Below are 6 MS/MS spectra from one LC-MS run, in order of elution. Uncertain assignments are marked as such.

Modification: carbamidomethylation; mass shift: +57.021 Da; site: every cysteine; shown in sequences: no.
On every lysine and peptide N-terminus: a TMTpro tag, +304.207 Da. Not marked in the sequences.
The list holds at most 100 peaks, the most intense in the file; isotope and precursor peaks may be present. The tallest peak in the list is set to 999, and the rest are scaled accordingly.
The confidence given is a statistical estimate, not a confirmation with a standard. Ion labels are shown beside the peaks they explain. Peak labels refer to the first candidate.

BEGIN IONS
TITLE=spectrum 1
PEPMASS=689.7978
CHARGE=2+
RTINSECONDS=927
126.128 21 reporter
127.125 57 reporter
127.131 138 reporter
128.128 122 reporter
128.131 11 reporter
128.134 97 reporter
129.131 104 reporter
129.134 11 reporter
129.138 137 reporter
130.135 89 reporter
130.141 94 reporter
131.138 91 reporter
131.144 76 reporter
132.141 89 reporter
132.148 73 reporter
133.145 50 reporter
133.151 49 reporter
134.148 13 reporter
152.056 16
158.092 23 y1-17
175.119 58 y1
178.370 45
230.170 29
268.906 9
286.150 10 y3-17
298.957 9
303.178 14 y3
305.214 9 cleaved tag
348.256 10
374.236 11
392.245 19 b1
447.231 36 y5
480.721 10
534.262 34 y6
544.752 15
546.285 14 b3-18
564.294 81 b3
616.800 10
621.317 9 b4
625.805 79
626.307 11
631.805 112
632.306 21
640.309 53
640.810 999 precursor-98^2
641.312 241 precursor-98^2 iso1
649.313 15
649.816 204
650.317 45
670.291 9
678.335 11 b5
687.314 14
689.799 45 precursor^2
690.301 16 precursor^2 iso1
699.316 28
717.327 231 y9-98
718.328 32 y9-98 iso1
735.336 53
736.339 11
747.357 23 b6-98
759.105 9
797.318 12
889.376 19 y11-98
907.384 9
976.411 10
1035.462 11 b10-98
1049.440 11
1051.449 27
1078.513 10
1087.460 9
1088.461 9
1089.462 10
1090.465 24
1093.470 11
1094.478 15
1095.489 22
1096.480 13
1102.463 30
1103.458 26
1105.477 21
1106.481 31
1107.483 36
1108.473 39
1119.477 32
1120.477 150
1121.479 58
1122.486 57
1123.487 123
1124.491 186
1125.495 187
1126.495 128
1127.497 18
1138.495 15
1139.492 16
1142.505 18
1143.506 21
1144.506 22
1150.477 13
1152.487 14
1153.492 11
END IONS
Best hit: SGDGGS(ph)SGSGAR
Confidence: 0.95

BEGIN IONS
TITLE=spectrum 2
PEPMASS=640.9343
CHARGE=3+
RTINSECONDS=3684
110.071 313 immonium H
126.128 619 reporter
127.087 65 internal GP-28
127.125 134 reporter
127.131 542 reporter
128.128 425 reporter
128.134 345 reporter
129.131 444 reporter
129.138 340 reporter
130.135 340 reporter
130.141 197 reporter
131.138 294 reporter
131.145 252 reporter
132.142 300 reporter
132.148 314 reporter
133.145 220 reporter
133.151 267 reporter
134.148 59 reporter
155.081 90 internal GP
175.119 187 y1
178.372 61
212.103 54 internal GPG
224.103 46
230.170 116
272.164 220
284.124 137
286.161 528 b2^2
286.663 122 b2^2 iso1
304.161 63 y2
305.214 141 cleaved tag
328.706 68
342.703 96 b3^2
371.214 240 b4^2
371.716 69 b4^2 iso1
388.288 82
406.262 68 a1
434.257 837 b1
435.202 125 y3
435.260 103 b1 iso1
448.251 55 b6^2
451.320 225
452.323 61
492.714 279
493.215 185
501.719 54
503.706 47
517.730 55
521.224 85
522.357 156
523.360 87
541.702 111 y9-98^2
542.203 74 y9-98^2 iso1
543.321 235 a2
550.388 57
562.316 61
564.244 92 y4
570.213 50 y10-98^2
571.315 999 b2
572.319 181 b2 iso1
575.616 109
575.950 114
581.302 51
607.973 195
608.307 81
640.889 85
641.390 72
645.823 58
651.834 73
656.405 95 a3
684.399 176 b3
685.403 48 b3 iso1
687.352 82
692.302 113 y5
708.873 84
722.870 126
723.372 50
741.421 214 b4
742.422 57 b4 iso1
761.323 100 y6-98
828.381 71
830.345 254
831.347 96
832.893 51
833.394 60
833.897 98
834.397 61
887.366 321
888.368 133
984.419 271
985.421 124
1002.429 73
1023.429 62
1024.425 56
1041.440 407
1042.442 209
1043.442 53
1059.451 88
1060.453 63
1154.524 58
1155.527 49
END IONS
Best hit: EHLGPGS(ph)S(ph)QEMER
Confidence: 0.99

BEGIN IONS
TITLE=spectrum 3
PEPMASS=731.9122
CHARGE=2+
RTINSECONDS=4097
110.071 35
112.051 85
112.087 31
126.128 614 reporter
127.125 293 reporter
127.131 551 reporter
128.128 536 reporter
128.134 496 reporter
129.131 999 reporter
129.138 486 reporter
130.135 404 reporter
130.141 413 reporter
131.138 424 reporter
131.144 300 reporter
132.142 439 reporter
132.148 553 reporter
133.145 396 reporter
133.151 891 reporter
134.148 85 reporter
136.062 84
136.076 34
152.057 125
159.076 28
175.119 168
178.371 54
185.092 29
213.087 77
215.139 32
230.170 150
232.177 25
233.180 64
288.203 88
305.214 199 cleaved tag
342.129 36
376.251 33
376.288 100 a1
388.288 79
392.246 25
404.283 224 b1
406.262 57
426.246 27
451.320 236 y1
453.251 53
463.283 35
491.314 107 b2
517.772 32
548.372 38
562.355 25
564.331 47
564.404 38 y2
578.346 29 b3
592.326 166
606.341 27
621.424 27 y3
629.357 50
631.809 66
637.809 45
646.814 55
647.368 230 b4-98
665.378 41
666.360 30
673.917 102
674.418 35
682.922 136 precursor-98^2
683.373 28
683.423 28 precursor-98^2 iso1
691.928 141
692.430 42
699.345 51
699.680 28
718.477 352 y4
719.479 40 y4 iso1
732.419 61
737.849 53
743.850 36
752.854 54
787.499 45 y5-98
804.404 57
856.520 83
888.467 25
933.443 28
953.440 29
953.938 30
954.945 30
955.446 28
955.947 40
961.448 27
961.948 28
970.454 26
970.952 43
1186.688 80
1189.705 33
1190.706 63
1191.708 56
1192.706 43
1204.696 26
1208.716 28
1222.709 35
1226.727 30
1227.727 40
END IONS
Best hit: VSSS(ph)PGIK
Confidence: 0.98

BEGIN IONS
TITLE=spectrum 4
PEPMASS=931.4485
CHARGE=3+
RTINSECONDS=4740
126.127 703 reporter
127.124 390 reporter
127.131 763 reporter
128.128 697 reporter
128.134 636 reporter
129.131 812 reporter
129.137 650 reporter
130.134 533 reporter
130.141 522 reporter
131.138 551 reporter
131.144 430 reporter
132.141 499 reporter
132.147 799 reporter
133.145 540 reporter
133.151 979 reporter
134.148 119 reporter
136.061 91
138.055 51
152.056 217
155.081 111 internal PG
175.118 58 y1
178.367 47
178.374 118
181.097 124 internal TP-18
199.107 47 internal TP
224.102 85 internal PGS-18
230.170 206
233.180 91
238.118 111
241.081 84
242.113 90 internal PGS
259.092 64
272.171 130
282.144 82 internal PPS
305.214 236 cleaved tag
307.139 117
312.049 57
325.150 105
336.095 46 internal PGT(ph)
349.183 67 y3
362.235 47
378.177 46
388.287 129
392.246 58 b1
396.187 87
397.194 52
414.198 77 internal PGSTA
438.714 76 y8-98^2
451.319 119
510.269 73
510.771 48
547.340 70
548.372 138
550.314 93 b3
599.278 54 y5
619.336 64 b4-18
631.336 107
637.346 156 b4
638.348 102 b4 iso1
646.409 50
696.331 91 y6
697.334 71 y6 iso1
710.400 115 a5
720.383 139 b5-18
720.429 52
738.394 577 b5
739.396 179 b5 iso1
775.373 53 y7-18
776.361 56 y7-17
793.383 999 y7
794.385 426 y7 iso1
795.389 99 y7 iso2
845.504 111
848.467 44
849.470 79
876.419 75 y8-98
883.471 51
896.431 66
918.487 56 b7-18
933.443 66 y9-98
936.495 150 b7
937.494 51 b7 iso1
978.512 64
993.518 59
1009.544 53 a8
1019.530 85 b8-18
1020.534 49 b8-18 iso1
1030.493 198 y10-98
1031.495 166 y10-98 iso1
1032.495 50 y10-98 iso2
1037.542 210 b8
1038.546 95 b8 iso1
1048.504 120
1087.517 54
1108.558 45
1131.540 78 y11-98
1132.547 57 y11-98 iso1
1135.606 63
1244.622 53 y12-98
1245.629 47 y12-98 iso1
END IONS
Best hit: SGTSTPTTPGSTAITPGT(ph)PPSYSSR
Confidence: 0.95

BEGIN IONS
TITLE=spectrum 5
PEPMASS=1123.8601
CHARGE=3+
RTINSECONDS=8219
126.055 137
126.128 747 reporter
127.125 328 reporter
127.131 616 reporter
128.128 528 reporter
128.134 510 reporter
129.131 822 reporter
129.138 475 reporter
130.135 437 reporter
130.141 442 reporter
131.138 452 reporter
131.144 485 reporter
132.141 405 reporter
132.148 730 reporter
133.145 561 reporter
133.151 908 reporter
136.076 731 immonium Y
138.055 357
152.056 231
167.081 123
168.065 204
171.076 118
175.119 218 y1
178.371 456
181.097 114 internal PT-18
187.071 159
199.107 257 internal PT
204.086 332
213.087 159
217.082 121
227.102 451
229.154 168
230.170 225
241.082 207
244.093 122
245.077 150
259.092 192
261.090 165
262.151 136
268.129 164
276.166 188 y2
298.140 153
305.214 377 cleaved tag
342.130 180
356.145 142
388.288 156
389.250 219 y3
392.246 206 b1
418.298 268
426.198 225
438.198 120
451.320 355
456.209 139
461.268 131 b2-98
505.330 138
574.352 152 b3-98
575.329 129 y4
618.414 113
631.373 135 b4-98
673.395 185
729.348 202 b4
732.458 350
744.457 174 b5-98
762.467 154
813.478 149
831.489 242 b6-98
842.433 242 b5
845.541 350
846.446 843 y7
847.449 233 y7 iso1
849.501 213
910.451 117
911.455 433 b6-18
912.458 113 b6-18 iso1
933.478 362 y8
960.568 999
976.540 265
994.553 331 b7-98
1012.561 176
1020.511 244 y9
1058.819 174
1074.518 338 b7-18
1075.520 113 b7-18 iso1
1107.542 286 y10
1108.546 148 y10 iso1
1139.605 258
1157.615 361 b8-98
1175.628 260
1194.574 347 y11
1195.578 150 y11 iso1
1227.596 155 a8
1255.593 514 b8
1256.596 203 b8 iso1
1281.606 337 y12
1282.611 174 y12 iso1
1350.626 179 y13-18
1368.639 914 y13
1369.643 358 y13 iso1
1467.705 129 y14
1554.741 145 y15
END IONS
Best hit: SS(ph)LGLSYYPTSSTSSVSSSSSSPSSWLTR
Confidence: 0.98

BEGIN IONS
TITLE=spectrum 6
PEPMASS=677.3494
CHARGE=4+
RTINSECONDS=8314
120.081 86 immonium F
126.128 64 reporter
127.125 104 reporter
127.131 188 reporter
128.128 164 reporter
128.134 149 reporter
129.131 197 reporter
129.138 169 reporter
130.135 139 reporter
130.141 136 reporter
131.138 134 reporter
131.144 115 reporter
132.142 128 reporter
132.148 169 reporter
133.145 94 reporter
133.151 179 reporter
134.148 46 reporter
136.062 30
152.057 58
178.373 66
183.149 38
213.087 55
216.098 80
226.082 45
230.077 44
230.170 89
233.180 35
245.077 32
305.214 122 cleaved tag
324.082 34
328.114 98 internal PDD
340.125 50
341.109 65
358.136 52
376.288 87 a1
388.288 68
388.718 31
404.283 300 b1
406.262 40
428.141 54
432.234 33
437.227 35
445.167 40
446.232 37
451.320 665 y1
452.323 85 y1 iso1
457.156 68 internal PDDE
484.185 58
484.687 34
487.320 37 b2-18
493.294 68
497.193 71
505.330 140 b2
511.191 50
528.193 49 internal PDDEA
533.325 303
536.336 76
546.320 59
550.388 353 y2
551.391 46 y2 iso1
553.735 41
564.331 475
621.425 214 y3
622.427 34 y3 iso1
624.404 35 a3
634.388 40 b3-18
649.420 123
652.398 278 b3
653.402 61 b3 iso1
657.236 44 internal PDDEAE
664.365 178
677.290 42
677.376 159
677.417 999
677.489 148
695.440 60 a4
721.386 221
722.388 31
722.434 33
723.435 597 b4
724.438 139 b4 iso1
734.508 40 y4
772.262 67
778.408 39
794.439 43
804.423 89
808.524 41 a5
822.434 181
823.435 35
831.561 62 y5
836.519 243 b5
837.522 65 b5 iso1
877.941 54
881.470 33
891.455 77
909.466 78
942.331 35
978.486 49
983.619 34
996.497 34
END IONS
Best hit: VTFALPDDEAEDTS(ph)PLAVK
Confidence: 0.80
Could also be: VTFALPDDEAEDT(ph)SPLAVK (0.15)

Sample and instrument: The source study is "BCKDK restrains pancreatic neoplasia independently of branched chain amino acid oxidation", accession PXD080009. The sample analysed here came from Mus musculus. Mouse pancreas tissue from a KRAS G12D PanIN model was analysed to study the role of BCKDK and BCKDH complex loss in pancreatic neoplasia. Phosphopeptides were enriched and quantified with TMT 16-plex labelling. Recorded for this sample: material: pancreas tissue; extract: phosphopeptide enrichment (Fe-NTA). The protease here was trypsin. Mass spectrometer: Orbitrap Fusion Lumos. Fragmentation method: HCD.